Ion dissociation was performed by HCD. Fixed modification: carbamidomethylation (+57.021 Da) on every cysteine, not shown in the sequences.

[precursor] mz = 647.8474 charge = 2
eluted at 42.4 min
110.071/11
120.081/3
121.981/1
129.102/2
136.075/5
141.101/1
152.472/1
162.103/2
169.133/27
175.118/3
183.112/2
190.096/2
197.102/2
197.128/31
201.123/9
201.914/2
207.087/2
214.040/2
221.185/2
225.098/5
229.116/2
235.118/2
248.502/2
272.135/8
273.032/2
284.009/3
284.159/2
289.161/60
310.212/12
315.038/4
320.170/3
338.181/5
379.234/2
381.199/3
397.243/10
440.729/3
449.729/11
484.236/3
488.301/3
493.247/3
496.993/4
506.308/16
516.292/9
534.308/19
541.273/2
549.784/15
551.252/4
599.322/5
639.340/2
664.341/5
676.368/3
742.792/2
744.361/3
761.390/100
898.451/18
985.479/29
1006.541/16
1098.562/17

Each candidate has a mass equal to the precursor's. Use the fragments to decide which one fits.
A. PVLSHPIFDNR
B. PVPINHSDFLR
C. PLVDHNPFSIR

PVLSHPIFDNR (A).

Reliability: 99%
Fragment ions: {"761.390": "y6", "289.161": "y2", "197.128": "b2", "985.479": "y8", "169.133": "a2", "534.308": "b5", "898.451": "y7", "1098.562": "y9", "506.308": "a5", "1006.541": "b9", "549.784": "y9²⁺", "310.212": "b3", "449.729": "y7²⁺", "110.071": "immonium H", "397.243": "b4", "516.292": "b5-H2O", "201.123": "int. LS", "272.135": "y2-NH3", "338.181": "int. LSH", "664.341": "y5", "599.322": "y10²⁺", "225.098": "int. SH", "551.252": "y4", "381.199": "y6²⁺", "744.361": "y6-NH3", "120.081": "immonium F", "320.170": "int. LSH-H2O", "175.118": "y1", "440.729": "y7-H2O²⁺", "484.236": "y8-H2O²⁺", "493.247": "y8²⁺", "379.234": "b4-H2O", "639.340": "prec-NH3²⁺", "235.118": "int. HP", "183.112": "int. LS-H2O", "541.273": "y9-NH3²⁺", "197.102": "int. SH-CO", "207.087": "int. SH-H2O"}